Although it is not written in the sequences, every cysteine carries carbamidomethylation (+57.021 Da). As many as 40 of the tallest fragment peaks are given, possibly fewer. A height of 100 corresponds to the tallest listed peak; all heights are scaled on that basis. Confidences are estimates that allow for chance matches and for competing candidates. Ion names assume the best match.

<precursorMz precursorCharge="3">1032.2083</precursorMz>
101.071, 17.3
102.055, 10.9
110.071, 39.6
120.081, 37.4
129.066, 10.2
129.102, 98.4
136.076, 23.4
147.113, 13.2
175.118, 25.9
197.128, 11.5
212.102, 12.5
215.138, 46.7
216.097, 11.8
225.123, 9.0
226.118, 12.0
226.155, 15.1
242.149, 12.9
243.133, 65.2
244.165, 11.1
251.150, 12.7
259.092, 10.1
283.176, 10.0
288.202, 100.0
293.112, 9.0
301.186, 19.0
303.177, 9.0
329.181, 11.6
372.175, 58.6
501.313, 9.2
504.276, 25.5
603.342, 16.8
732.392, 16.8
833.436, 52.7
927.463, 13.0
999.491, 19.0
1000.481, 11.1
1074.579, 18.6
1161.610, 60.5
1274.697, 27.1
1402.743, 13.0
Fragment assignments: none made
Assignment: not identified

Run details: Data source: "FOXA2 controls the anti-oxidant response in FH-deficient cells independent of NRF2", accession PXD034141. In terms of species, the sample is from Mus musculus. The digestion used trypsin. MS/MS on Q Exactive HF, fragmentation by HCD.